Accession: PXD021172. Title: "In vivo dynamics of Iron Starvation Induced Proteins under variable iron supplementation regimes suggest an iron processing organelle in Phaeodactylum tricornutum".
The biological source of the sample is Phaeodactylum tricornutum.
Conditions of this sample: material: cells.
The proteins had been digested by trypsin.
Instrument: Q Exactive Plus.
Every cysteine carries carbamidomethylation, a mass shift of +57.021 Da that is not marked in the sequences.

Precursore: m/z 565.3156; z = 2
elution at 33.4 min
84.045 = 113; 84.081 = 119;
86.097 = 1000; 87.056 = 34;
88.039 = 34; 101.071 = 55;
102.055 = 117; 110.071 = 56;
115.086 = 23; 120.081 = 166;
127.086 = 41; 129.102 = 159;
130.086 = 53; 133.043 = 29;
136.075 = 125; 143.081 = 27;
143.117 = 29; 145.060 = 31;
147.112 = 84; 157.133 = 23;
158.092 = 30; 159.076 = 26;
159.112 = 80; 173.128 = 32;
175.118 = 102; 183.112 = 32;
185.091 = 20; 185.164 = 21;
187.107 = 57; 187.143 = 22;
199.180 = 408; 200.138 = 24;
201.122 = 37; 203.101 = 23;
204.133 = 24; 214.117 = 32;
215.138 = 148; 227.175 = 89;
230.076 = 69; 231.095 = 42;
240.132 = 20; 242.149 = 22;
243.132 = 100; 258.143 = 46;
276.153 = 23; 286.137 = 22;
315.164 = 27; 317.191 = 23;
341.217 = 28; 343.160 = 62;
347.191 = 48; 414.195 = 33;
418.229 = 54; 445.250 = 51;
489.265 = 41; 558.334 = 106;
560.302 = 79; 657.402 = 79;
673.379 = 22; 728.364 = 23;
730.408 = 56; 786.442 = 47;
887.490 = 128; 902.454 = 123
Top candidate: LETEVLQAAR [99%]
Monoisotopic mass: 1128.6139 Da
Precursor mass error: +2.4 ppm
Intensity explained: 43%
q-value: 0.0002
Source protein: Exocyst complex subunit EXOC6/Sec15 C-terminal domain-containing protein (PHATRDRAFT_42858, B7FPT6)
Observed mass: 1128.617 Da
Order not shown by the fragments: L1-E2
Peak annotations: immonium E-18 = 84.045, immonium L/I = 86.097, immonium Q = 101.071, immonium E = 102.055, y1-17 = 158.092, y1 = 175.118, a2 = 215.138, b2 = 243.132, y3 = 317.191, internal VLQ = 341.217, y4 = 445.250, y5 = 558.334, y6 = 657.402, y7 = 786.442, y8 = 887.490